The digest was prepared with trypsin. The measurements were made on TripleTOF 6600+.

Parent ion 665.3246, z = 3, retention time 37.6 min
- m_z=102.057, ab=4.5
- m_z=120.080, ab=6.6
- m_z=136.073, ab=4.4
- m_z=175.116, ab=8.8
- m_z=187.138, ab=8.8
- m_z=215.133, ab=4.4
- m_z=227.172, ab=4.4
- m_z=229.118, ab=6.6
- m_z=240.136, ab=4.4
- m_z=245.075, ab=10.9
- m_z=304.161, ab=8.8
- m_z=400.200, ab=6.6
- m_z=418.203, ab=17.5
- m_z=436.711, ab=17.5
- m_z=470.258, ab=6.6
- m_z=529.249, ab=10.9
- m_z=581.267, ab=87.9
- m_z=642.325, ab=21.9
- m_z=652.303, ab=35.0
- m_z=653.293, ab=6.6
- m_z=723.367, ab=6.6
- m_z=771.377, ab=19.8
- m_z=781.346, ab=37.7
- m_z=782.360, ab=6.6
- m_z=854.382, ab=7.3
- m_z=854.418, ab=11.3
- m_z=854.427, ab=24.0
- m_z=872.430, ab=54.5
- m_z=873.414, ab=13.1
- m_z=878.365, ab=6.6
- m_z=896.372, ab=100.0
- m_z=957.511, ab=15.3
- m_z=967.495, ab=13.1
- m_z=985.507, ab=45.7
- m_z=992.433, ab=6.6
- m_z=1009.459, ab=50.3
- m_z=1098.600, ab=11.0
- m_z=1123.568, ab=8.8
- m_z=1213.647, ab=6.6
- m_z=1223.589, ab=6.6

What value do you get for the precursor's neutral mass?
In daltons, 1992.952, from (m/z − 1.00728) × 3.

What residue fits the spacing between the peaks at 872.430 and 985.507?
The two peaks differ by 113.077; this matches leucine or isoleucine (L/I), residue mass 113.084.

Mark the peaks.
- y1 +R, 175.116
- y2 +E, 304.161
- y3 +N, 418.203
- y4 +Y, 581.267
- y5 +A, 652.303
- y6 +E, 781.346
- y7 +D, 896.372
- y8 +L, 1009.459
- y10 +TL, 1223.589
- b4, 529.249
- b6 +IE, 771.377
- b7 +T, 872.430
- b7++, 436.711
- b8 +L, 985.507
- b9 +L, 1098.600
- y7-H2O, 878.365
- y8-NH3, 992.433
- b7-H2O, 854.418
- b8-H2O, 967.495
- a8, 957.511
- internal LD, 229.118
- internal DE, 245.075
- imm Y, 136.073

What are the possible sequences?
1. DRAWIETLLDEAYNER: high

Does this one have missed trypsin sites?
1, located after R2.